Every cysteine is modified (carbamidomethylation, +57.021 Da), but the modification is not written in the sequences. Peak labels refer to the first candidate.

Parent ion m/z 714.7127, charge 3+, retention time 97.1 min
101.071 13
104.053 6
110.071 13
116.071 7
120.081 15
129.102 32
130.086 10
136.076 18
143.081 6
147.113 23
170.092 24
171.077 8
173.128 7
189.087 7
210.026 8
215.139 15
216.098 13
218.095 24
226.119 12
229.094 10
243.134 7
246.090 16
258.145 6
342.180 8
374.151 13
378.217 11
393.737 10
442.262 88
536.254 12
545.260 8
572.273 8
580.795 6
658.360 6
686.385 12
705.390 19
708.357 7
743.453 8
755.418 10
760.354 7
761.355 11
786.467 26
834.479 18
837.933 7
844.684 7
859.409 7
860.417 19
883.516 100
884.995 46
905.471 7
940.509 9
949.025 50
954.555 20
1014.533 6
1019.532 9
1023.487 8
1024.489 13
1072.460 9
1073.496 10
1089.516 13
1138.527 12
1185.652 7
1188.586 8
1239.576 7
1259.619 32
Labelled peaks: y1 +K at 147.113, y6 at 786.467, y6(2+) at 393.737, y7 +P at 883.516, y7(2+) at 442.262, y8 +A at 954.555, y15(2+) at 834.479, y16(2+) +T at 884.995, y17(2+) +Q at 949.025, y18(2+) +M at 1014.533, b2 +NM at 246.090, b3 +Q at 374.151, b10 at 1089.516, b10(2+) at 545.260, b11 +V at 1188.586, b12 +A at 1259.619, y1-H2O at 129.102, y1-NH3 at 130.086, y17-NH3(2+) at 940.509, b10-H2O(2+) at 536.254, a2 at 218.095, int(TS-H2O) at 171.077, int(TS) at 189.087, imm. Q at 101.071, imm. M at 104.053
Rank 1: NMQTSGRLSNVAPPCILRK
Confidence in the match: 99%
Modifications: only the fixed ones; Precursor mass error: -1.6 ppm; Cleavages seen: 9 of 18; Protein: Microtubule-associated protein RP/EB family member 3 (MAPRE3, Q9UPY8); Residues: 168-186; Order taken from the database: S5-N10, P14-R18

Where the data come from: The sample was prepared from Homo sapiens. Conditions of this sample: material: brain; extract: sarkosyl-insoluble fraction; clinical group: Parkinson's disease; method: label-free LC-MS/MS, Q Exactive Plus. Proteins were cut into peptides with trypsin. MS/MS fragmentation: HCD.